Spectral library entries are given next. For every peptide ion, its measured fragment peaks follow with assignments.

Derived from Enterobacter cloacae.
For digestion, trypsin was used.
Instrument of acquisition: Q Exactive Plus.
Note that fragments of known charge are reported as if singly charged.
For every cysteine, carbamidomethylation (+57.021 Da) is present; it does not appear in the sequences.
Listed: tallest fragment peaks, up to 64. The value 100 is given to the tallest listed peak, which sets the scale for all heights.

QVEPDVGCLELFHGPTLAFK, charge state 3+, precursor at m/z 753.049
(175.119, 11), (182.129, 15), (183.113, 40) y3++, (187.107, 7), (199.181, 14), (200.140, 37) a2, (201.123, 6), (210.124, 11) b2-H2O,
(211.108, 12) b2-NH3, (213.087, 28) int PD, (227.176, 7), (228.135, 19) b2, (262.119, 21), (284.163, 6), (294.182, 19) y2, (312.155, 11) int PDV,
(324.120, 9), (339.167, 18) b3-H2O, (340.154, 6) b3-NH3, (357.177, 15) b3, (365.220, 12) y3, (395.194, 10), (531.327, 8), (599.353, 6),
(670.305, 6), (676.408, 12) y6, (716.395, 7) y7-NH3, (724.379, 7), (733.426, 50) y7, (767.412, 6), (771.332, 8), (780.417, 8),
(870.486, 47) y8, (874.506, 11), (912.406, 41), (1001.507, 8), (1003.544, 18), (1013.485, 10), (1017.554, 35) y9, (1031.507, 10),
(1059.472, 8), (1109.496, 12) b10-H2O, (1130.638, 21) y10, (1150.611, 26), (1160.526, 16), (1168.554, 7), (1222.595, 8), (1225.589, 7),
(1242.656, 6) y11-NH3, (1259.681, 16) y11, (1260.666, 16), (1278.675, 8), (1296.645, 8), (1372.765, 12) y12, (1589.817, 79) y14, (1607.802, 9),
(1688.884, 38) y15, (1803.911, 27) y16, (1882.951, 6) y17-H2O, (1900.966, 100) y17, (1945.951, 12) b18-H2O, (2011.998, 22) y18-H2O, (2030.002, 9) y18, (2239.123, 28)
Confidence: almost certain, 99%